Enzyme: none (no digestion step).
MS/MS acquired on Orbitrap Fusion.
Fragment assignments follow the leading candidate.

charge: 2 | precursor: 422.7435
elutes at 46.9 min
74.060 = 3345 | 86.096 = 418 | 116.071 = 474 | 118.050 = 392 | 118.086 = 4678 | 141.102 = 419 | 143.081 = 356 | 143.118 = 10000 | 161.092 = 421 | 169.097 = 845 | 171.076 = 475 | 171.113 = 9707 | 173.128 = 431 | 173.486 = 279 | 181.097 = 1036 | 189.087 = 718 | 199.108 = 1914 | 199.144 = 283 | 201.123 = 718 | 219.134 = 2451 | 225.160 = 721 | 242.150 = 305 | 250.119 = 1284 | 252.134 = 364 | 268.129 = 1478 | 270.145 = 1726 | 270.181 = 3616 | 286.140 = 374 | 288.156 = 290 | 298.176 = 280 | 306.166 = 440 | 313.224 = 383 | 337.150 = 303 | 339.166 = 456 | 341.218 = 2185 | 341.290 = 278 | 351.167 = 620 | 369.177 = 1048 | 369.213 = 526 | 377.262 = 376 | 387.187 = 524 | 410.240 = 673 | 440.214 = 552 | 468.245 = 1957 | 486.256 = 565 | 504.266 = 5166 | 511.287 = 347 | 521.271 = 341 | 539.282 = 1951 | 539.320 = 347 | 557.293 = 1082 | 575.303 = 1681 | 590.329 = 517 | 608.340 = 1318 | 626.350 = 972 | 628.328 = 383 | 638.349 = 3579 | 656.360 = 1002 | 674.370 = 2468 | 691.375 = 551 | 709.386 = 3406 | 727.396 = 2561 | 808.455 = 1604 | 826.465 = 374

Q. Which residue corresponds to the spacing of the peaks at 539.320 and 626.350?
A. The gap comes to 87.030. The residue that fits is serine (S), residue mass 87.032.

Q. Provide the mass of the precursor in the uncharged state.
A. The m/z less the proton mass (1.00728), all multiplied by 2, is 843.472 Da.

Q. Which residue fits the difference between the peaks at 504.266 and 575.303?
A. For a gap of 71.037, the match is alanine (A), with residue mass 71.037.

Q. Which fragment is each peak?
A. Imm-T 74.060, y1 118.086, AP-CO internal 141.102, a2 143.118, TS-CO internal 161.092, AP internal 169.097, TS-H2O internal 171.076, b2 171.113, PT-H2O internal 181.097, TS internal 189.087, PT internal 199.108, VV internal 199.144, y2-H2O 201.123, y2 219.134, APT-H2O internal 252.134, PTS-H2O internal 268.129, APT internal 270.145, b3 270.181, PTS internal 286.140, y3-H2O 288.156, y3 306.166, a4 313.224, b4 341.218, VAPT internal 369.213, PTST internal 387.187, y5-H2O 486.256, y5 504.266, b6 539.320, y6-H2O 557.293, y6 575.303, b7-H2O 608.340, b7 626.350, y7-H2O 656.360, y7 674.370, b8-H2O 709.386, b8 727.396

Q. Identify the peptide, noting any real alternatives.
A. AVVAPTSTV
Probability correct: 99%